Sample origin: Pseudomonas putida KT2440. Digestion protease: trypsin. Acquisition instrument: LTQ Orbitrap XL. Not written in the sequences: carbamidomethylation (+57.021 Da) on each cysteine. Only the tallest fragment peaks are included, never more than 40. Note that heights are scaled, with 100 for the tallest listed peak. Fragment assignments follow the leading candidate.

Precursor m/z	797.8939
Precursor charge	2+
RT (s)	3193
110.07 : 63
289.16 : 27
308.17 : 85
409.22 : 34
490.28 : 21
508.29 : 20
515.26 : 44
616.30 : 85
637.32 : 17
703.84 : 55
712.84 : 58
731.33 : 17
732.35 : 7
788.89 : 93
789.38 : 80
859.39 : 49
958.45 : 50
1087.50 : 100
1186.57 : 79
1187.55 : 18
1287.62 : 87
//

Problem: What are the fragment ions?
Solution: 289.16 is y2 +NR, 515.26 is y4 +PE, 616.30 is y5 +T, 731.33 is y6 +D, 859.39 is y7 +Q, 958.45 is y8 +V, 1087.50 is y9 +E, 1186.57 is y10 +V, 1287.62 is y11 +T, 712.84 is y12^2 +H, 308.17 is b3 +IGH, 409.22 is b4 +T, 508.29 is b5 +V, 637.32 is b6 +E, 703.84 is y12-H2O^2, 732.35 is y13-H2O^2, 490.28 is b5-H2O, 788.89 is precursor-H2O^2, 789.38 is precursor-NH3^2, 110.07 is immonium H

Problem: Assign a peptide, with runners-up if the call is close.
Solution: IGHTVEVQDTPENR (very strong)

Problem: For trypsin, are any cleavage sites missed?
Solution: Missed cleavages: none.